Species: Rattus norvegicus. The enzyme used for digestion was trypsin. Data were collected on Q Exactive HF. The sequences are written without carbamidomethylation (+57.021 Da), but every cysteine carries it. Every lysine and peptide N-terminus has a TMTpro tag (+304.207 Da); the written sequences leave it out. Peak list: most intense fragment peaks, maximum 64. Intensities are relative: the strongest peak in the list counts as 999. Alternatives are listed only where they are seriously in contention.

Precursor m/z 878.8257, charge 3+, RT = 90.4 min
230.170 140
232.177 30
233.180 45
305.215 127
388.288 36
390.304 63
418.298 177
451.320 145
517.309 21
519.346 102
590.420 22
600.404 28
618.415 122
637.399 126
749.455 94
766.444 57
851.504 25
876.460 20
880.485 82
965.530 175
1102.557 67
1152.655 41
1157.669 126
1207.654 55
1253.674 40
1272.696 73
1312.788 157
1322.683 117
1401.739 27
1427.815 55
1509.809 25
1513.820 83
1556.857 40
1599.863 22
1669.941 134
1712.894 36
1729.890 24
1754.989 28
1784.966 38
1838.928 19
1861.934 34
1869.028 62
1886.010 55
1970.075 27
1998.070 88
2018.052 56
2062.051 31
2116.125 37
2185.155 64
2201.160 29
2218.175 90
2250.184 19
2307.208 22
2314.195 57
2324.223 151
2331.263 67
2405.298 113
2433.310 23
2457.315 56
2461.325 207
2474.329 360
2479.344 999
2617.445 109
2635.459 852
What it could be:
#1 LTVMTDLEDKNEWK, near certain, 99%
PTMs: only the fixed ones
Share of listed intensity explained: 34%
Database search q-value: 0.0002
Organism: Rattus norvegicus
Peak assignments: [(305.215, "whole tag"), (390.304, "a1"), (418.298, "b1"), (451.320, "y1"), (519.346, "b2"), (590.420, "a3"), (600.404, "b3-H2O"), (618.415, "b3"), (637.399, "y2"), (749.455, "b4"), (766.444, "y3"), (880.485, "y4"), (965.530, "b6"), (1207.654, "b8"), (1312.788, "y5"), (1322.683, "b9"), (1427.815, "y6"), (1556.857, "y7"), (1669.941, "y8"), (1754.989, "b10"), (1784.966, "y9"), (1869.028, "b11"), (1886.010, "y10"), (1970.075, "a12"), (1998.070, "b12"), (2116.125, "y12")]